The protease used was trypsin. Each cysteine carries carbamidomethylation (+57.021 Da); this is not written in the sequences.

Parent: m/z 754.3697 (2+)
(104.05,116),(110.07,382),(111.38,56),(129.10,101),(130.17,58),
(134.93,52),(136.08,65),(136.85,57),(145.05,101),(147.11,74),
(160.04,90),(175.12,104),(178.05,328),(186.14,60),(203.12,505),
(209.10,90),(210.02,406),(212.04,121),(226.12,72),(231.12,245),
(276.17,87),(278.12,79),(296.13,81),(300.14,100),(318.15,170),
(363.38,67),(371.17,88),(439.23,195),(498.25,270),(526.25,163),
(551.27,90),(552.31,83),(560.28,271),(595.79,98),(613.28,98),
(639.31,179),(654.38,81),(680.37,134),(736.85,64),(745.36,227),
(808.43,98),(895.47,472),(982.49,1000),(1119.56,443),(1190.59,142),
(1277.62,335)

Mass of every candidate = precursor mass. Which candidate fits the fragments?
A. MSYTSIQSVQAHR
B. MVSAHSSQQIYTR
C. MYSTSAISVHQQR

B, sequence MVSAHSSQQIYTR.

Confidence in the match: high
Interpreted peaks:
M immonium: 104.05
H immonium: 110.07
Y immonium: 136.08
y1+: 175.12
a2+: 203.12
int AH: 209.10
b2+: 231.12
y2+: 276.17
int SAH-H2O: 278.12
int SAH: 296.13
b3-H2O+: 300.14
b3+: 318.15
b4-H2O+: 371.17
y3+: 439.23
a5+: 498.25
b5+: 526.25
y9-H2O++: 551.27
y4+: 552.31
y9++: 560.28
y10++: 595.79
b6+: 613.28
y11++: 639.31
y5+: 680.37
p-H2O++: 745.36
y6+: 808.43
y7+: 895.47
y8+: 982.49
y9+: 1119.56
y10+: 1190.59
y11+: 1277.62